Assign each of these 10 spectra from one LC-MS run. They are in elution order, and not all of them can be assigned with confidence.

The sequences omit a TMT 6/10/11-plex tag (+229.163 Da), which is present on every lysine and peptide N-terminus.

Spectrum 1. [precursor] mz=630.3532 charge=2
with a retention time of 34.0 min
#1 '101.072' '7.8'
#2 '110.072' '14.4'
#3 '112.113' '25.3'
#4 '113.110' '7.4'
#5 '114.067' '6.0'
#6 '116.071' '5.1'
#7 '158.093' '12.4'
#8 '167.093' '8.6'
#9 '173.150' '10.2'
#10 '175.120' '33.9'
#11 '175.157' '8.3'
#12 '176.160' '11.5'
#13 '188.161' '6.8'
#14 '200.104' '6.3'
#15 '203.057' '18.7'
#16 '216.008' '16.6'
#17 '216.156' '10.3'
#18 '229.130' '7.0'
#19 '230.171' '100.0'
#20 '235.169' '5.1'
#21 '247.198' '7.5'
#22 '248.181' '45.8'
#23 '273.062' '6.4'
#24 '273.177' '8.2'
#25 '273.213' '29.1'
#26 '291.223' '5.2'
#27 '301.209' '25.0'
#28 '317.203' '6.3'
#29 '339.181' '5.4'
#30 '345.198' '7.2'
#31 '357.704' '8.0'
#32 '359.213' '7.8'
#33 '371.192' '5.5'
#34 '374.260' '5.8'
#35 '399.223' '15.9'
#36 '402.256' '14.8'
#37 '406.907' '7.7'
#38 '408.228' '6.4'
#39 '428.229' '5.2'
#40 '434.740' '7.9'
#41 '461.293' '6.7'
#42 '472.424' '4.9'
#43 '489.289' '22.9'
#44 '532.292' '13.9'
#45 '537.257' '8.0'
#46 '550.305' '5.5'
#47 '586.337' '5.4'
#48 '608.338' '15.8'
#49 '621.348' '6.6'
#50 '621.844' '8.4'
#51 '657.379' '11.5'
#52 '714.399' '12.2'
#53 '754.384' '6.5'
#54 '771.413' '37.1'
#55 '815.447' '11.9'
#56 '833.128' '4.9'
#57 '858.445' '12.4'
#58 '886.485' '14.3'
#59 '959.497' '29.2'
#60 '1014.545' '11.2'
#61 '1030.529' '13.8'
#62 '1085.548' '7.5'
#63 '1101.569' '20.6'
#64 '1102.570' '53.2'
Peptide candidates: {"ATSPAGTAQAR": 0.99}
Chemical formula: C49[13C]4H91N16[15N]O18; Calculated mass: 1258.6833 Da
Peak identities: 230.171 -> tag ion, 771.413 -> y8, 175.120 -> y1, 959.497 -> y10, 273.213 -> a1, 301.209 -> b1, 489.289 -> b3, 402.256 -> b2, 886.485 -> b8, 158.093 -> y1-NH3, 858.445 -> y9, 714.399 -> b6, 815.447 -> b7, 657.379 -> b5, 1014.545 -> b9, 621.844 -> precursor-NH3 2+, 101.072 -> imm(Q), 229.130 -> y2-NH3, 461.293 -> a3, 621.348 -> precursor-H2O 2+, 754.384 -> y8-NH3, 374.260 -> a2, 586.337 -> b4, 428.229 -> y4-NH3

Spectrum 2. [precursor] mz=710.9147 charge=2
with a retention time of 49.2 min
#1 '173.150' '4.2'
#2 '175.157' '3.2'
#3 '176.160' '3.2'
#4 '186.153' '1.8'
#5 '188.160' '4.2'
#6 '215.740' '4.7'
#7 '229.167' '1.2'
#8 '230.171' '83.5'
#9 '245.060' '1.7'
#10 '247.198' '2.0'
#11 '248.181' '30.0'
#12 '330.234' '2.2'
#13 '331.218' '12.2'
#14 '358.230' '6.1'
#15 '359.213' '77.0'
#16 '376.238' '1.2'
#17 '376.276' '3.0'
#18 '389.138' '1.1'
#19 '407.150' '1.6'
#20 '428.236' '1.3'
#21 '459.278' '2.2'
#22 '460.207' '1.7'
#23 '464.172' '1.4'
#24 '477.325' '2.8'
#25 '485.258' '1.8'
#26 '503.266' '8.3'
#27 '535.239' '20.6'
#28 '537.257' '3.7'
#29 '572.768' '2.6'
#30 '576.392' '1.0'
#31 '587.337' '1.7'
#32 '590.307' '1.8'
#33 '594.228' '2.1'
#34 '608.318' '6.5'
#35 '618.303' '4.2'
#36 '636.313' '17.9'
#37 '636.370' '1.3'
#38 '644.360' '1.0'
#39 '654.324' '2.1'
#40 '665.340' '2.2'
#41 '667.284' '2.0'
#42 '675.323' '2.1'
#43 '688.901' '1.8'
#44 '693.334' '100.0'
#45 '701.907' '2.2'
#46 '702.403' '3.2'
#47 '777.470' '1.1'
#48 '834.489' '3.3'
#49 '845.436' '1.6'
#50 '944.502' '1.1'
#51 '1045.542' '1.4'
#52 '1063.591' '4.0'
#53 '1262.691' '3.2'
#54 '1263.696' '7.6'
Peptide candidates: {"QTQGGGSVTK": 0.85}
Chemical formula: C54[13C]8H107N15[15N]2O20; Calculated mass: 1419.8087 Da
Peak identities: 230.171 -> tag ion, 358.230 -> b1, 1063.591 -> y9, 834.489 -> y7, 702.403 -> precursor-NH3 2+, 376.276 -> y1, 477.325 -> y2, 459.278 -> b2, 701.907 -> precursor-H2O 2+, 330.234 -> a1, 587.337 -> b3, 845.436 -> b7, 1045.542 -> b9, 777.470 -> y6, 944.502 -> b8, 576.392 -> y3, 644.360 -> b4

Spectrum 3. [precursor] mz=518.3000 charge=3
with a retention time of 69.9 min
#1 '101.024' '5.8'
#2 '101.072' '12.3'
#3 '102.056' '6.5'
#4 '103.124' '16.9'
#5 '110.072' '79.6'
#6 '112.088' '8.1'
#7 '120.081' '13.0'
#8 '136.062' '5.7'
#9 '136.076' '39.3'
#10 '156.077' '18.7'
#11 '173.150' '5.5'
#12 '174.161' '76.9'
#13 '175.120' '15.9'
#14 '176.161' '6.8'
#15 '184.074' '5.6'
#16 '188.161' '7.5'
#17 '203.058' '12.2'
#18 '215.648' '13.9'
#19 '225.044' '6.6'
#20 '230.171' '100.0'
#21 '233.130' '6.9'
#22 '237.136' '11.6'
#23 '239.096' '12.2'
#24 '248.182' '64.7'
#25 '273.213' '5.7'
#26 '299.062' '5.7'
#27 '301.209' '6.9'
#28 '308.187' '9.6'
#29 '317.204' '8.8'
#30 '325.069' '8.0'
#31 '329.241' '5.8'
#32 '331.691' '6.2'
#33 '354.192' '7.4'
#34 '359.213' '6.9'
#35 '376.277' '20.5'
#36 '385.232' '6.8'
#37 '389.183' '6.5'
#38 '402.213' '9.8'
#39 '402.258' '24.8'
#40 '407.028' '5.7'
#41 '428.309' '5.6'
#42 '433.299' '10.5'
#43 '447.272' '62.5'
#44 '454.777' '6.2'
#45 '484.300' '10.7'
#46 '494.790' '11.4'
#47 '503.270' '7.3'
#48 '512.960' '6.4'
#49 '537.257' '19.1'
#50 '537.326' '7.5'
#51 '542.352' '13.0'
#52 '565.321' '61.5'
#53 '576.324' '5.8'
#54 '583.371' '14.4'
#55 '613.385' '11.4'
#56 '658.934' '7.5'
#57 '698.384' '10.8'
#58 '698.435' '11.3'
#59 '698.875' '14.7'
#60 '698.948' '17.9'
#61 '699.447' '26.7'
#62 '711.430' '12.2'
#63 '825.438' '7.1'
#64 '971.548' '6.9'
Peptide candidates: {"ATYPYQVVRAR": 0.99}
Chemical formula: C68[13C]4H114N19[15N]O18; Calculated mass: 1551.8725 Da
Peak identities: 230.171 -> tag ion, 565.321 -> b3, 136.076 -> imm(Y), 402.258 -> b2, 175.120 -> y1, 583.371 -> y5-NH3, 101.072 -> imm(Q), 711.430 -> y6-NH3, 494.790 -> y8 2+, 484.300 -> y4-NH3, 112.088 -> imm(R-NH3), 537.326 -> a3, 825.438 -> b5, 301.209 -> b1, 971.548 -> y8-NH3, 385.232 -> y3-NH3, 389.183 -> PYQ internal, 576.324 -> y9 2+, 273.213 -> a1

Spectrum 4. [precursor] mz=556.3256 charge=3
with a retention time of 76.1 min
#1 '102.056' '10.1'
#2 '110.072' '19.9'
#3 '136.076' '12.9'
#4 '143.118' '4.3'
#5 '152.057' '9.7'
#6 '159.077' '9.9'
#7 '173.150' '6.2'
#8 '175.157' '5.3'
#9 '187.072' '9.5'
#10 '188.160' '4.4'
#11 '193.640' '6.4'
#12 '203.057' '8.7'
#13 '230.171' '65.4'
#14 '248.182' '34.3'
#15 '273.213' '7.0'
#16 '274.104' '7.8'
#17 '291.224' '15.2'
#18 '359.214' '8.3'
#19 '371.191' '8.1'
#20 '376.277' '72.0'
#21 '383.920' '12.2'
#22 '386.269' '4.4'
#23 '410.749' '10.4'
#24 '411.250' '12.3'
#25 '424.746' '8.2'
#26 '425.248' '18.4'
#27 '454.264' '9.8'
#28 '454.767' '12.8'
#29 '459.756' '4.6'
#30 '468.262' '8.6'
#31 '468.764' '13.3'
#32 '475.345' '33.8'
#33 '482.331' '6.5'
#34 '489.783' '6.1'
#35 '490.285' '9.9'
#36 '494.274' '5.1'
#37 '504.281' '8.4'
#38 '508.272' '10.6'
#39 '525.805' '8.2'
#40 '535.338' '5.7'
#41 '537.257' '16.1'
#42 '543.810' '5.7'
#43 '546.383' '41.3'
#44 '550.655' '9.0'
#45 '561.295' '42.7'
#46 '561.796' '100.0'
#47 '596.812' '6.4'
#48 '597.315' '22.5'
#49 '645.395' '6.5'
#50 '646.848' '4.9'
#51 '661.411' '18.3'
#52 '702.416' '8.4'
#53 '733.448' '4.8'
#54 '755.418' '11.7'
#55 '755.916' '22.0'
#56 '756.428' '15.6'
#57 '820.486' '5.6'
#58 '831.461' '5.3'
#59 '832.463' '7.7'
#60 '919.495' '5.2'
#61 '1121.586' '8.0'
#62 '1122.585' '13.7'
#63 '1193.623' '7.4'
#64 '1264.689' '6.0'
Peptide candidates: {"RIYGESADAVK": 0.99}
Chemical formula: C68[13C]8H125N17[15N]2O22; Calculated mass: 1665.9456 Da
Peak identities: 376.277 -> y1, 230.171 -> tag ion, 561.295 -> b8 2+, 546.383 -> y3, 475.345 -> y2, 661.411 -> y4, 136.076 -> imm(Y), 102.056 -> imm(E), 468.262 -> b6 2+, 702.416 -> b4-NH3, 424.746 -> b5 2+, 1121.586 -> b8, 274.104 -> GES internal, 645.395 -> b3-NH3, 482.331 -> b2-NH3, 193.640 -> b1 2+, 596.812 -> b9 2+, 831.461 -> b5-NH3, 494.274 -> y8-H2O 2+, 386.269 -> b1

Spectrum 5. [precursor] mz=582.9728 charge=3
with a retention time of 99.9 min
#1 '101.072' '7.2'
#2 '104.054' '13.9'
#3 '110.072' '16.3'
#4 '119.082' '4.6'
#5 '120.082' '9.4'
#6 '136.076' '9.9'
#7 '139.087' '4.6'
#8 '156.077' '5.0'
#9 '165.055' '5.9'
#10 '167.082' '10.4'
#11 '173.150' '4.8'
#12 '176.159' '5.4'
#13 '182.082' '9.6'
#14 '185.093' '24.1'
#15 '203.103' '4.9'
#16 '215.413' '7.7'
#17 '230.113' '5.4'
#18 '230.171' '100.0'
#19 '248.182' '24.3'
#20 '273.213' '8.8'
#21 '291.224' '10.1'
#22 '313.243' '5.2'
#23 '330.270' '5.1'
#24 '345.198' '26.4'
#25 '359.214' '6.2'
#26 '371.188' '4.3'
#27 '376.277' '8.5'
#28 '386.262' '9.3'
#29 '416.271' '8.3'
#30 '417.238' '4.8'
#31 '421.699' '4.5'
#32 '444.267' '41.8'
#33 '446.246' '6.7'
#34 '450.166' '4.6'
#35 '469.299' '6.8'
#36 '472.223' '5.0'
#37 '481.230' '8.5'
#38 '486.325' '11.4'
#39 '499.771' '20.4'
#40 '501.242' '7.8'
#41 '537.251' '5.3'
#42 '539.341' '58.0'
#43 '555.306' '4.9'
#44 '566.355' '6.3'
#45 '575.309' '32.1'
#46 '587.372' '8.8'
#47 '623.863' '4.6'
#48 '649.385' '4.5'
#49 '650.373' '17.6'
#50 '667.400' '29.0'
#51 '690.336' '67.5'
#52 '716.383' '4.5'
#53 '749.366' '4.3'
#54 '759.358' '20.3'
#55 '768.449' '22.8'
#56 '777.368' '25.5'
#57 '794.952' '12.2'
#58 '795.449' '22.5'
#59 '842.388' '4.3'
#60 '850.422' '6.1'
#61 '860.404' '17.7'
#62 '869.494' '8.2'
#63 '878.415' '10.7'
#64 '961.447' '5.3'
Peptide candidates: {"DVMDSTTTQKY": 0.99}
Chemical formula: C69[13C]8H125N15[15N]2O26S; Calculated mass: 1745.8911 Da
Peak identities: 230.171 -> tag ion, 690.336 -> b4, 539.341 -> y2, 444.267 -> b2, 575.309 -> b3, 667.400 -> y3, 345.198 -> b1, 777.368 -> b5, 185.093 -> TT-H2O internal, 768.449 -> y4, 759.358 -> b5-H2O, 860.404 -> b6-H2O, 650.373 -> y3-NH3, 104.054 -> imm(M), 486.325 -> QK internal, 878.415 -> b6, 136.076 -> imm(Y), 182.082 -> y1, 587.372 -> TQK internal, 416.271 -> a2, 869.494 -> y5, 101.072 -> imm(Q), 850.422 -> a6, 230.113 -> TQ internal, 961.447 -> b7-H2O, 203.103 -> TT internal, 649.385 -> y3-H2O

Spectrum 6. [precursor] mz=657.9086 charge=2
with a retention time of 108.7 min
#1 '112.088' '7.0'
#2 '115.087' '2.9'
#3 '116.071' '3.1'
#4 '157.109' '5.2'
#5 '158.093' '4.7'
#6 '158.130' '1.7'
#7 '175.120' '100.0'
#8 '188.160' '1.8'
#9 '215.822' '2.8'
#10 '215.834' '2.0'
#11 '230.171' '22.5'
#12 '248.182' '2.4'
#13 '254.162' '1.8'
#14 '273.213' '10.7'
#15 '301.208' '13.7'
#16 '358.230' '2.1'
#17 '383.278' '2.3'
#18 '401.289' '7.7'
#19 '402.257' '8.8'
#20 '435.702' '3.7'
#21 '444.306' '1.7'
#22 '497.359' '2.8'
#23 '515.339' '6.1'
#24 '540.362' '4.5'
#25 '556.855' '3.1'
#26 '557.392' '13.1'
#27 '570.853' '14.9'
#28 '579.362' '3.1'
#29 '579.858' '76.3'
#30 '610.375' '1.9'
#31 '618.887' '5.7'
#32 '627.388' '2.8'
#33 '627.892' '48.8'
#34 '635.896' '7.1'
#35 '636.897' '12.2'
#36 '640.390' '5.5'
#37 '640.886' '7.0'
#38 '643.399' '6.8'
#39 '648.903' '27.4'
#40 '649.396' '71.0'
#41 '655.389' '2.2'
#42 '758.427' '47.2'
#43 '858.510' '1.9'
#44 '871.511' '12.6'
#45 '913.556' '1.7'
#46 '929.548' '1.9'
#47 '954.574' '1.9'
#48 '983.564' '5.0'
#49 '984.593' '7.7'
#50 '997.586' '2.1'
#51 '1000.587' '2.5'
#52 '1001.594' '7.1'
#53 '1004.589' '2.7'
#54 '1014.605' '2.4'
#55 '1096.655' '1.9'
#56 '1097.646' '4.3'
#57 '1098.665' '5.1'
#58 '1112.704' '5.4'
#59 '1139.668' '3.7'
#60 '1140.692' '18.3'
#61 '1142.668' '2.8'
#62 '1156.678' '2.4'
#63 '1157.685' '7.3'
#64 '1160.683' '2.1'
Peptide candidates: {"ATLQDIIRR": 0.99}
Chemical formula: C54[13C]4H104N17[15N]O16; Calculated mass: 1313.7982 Da
Peak identities: 175.120 -> y1, 649.396 -> precursor-NH3 2+, 758.427 -> b5, 648.903 -> precursor-H2O 2+, 230.171 -> tag ion, 1140.692 -> b8, 570.853 -> b8 2+, 301.208 -> b1, 557.392 -> y4, 871.511 -> b6, 273.213 -> a1, 402.257 -> b2, 984.593 -> b7, 112.088 -> imm(R-NH3), 643.399 -> b4, 515.339 -> b3, 1112.704 -> a8, 157.109 -> y1-H2O, 158.093 -> y1-NH3, 540.362 -> y4-NH3, 1014.605 -> y8, 383.278 -> IIR internal, 655.389 -> y5-NH3, 997.586 -> y8-NH3, 444.306 -> y3, 913.556 -> y7

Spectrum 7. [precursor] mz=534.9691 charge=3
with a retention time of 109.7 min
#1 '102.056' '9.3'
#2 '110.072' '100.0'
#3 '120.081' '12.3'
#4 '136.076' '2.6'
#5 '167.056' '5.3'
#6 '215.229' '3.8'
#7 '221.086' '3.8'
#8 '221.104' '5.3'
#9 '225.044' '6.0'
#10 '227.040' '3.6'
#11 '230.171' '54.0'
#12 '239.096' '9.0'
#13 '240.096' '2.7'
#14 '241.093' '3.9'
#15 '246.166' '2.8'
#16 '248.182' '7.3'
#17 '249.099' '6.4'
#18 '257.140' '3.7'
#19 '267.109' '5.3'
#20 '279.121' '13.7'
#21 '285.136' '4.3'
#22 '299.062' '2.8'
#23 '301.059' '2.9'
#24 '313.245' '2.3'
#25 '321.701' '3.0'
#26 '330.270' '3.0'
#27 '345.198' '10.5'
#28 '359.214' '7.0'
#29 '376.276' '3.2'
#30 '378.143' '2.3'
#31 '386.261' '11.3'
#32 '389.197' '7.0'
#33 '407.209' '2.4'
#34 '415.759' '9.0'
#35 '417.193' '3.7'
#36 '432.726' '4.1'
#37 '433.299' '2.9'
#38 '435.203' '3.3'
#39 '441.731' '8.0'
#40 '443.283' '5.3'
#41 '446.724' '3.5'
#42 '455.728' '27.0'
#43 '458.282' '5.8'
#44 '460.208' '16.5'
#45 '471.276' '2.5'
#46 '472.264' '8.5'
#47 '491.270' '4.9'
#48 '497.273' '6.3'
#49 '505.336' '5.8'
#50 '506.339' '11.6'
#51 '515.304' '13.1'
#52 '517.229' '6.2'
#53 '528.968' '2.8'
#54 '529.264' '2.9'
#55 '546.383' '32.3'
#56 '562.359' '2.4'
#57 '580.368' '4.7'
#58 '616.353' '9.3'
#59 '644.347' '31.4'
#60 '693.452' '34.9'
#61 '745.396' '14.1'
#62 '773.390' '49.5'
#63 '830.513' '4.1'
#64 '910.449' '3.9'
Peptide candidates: {"DLGEEHFKGL": 0.99}
Chemical formula: C67[13C]8H117N15[15N]2O21; Calculated mass: 1601.8819 Da
Peak identities: 110.072 -> imm(H), 230.171 -> tag ion, 773.390 -> b5, 693.452 -> y4, 546.383 -> y3, 644.347 -> b4, 455.728 -> b6 2+, 745.396 -> a5, 515.304 -> b3, 120.081 -> imm(F), 345.198 -> b1, 616.353 -> a4, 102.056 -> imm(E), 415.759 -> y5 2+, 249.099 -> EH-H2O internal, 505.336 -> FK internal, 458.282 -> b2, 267.109 -> EH internal, 285.136 -> HF internal, 830.513 -> y5, 910.449 -> b6, 257.140 -> HF-CO internal, 446.724 -> b6-H2O 2+, 529.264 -> b7 2+, 528.968 -> precursor-H2O 3+, 471.276 -> y6-H2O 2+, 562.359 -> FKG internal

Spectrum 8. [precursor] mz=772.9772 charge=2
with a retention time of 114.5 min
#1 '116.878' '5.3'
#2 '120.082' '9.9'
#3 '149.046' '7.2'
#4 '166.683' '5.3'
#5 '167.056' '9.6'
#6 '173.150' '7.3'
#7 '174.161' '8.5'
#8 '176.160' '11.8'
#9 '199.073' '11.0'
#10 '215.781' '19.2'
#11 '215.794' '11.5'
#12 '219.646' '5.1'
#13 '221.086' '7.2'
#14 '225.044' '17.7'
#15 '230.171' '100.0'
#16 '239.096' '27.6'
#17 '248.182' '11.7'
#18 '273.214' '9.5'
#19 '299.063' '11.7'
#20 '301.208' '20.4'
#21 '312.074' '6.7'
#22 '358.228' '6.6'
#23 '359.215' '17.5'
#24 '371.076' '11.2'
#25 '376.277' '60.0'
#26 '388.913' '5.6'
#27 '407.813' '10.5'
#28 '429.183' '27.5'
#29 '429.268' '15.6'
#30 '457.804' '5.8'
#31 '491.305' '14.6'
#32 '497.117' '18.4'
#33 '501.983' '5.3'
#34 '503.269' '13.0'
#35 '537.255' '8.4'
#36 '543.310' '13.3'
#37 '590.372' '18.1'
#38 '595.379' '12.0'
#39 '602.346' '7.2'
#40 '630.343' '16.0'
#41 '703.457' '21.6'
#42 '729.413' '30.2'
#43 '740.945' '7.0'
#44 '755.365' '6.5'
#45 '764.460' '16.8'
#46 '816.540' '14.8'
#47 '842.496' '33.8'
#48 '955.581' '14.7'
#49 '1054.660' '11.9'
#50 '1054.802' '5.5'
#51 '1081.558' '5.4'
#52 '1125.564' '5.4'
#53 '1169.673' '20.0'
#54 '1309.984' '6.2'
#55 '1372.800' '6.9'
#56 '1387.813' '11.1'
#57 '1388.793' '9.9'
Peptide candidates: {"AQNSVIIVDK": 0.99}
Chemical formula: C63[13C]8H123N15[15N]2O20; Calculated mass: 1543.9339 Da
Peak identities: 230.171 -> tag ion, 376.277 -> y1, 842.496 -> b6, 729.413 -> b5, 703.457 -> y4, 301.208 -> b1, 1169.673 -> b9, 590.372 -> y3, 764.460 -> precursor-NH3 2+, 630.343 -> b4, 429.268 -> b2, 816.540 -> y5, 955.581 -> b7, 491.305 -> y2, 543.310 -> b3, 273.214 -> a1, 602.346 -> a4

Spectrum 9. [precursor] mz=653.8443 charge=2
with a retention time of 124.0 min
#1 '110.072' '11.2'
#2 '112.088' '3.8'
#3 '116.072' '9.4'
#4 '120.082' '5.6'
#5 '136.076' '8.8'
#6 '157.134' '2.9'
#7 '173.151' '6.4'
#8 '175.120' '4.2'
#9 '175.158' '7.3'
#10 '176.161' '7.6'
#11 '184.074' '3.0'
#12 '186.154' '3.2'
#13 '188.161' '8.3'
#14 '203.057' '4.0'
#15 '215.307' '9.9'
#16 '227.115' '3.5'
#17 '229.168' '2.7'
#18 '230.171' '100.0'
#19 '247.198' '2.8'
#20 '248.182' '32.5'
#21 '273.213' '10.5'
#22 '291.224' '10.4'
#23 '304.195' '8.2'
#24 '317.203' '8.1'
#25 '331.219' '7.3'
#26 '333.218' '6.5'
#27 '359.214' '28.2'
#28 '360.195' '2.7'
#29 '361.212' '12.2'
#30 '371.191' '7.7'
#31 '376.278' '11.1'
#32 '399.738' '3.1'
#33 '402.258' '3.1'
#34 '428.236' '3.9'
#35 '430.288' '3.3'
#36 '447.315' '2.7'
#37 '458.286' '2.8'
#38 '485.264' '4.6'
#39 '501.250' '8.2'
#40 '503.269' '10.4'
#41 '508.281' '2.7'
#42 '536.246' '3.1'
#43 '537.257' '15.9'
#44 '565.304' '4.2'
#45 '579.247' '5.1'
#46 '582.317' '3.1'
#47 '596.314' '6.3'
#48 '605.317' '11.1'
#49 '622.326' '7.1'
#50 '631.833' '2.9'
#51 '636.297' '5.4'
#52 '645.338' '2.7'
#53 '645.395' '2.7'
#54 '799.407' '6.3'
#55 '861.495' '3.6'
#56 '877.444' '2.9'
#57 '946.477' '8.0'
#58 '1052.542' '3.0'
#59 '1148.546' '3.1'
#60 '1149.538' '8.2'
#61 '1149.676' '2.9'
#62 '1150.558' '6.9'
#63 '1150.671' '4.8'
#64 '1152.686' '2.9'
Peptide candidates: {"MFGGPGTASRP": 0.80}
Peak identities: 230.171 -> tag ion, 361.212 -> b1, 116.072 -> y1, 946.477 -> y10, 622.326 -> b4, 333.218 -> a1, 799.407 -> y9, 596.314 -> b10 2+, 120.082 -> imm(F), 565.304 -> b3, 112.088 -> imm(R-NH3), 877.444 -> b7, 508.281 -> b2, 645.338 -> precursor-NH3 2+

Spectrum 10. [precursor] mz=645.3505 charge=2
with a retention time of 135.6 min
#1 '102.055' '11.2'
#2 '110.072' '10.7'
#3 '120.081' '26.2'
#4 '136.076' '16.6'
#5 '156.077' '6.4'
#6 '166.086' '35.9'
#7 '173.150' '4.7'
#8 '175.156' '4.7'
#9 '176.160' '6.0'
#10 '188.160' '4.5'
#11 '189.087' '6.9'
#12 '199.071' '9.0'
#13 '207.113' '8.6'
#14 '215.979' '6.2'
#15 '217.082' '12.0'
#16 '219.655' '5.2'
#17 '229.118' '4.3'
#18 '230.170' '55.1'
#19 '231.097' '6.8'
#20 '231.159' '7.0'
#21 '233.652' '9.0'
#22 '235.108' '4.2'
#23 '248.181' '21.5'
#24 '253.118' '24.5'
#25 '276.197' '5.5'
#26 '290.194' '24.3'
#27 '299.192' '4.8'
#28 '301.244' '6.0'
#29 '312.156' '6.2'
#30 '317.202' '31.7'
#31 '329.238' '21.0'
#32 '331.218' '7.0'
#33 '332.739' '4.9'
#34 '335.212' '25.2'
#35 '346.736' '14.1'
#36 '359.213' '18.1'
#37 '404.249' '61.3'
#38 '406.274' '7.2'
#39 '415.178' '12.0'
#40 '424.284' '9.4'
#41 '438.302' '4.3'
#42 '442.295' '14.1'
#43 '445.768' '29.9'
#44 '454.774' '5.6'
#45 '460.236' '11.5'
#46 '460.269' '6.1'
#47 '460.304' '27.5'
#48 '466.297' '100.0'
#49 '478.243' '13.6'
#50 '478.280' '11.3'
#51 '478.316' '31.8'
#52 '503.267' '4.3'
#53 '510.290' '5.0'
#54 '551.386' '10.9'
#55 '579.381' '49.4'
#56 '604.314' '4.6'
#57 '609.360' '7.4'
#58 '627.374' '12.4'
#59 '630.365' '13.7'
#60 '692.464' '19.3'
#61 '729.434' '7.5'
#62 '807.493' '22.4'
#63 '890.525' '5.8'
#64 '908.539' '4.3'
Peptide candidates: {"VHILDTESF": 0.99}
Chemical formula: C56[13C]4H93N12[15N]O18; Calculated mass: 1288.6866 Da
Peak identities: 466.297 -> b2, 404.249 -> b5 2+, 230.170 -> tag ion, 579.381 -> b3, 166.086 -> y1, 445.768 -> b6-H2O 2+, 120.081 -> imm(F), 253.118 -> y2, 807.493 -> b5, 329.238 -> b1, 692.464 -> b4, 346.736 -> b4 2+, 217.082 -> DT internal, 102.055 -> imm(E), 551.386 -> a3, 110.072 -> imm(H), 199.071 -> DT-H2O internal, 189.087 -> DT-CO internal, 231.097 -> TE internal, 301.244 -> a1, 890.525 -> b6-H2O, 454.774 -> b6 2+, 510.290 -> b7-H2O 2+, 229.118 -> LD internal, 438.302 -> a2, 908.539 -> b6, 235.108 -> y2-H2O

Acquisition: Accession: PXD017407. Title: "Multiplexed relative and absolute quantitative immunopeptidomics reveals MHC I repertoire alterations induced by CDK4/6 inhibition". Sample source (organism): Homo sapiens. MHC class I peptides immunoprecipitated with heavy-labelled hipMHC standards added, size-exclusion filtered, TMT 6-plex labelled, SP3 cleanup; C18 trap and analytical capillary column, Q Exactive HF-X. Experimental condition: strain: SK-MEL-28; material: cultured cells; extract: MHC class I immunoprecipitated peptides. Protein digestion was performed with trypsin. MS2 fragmentation method: HCD.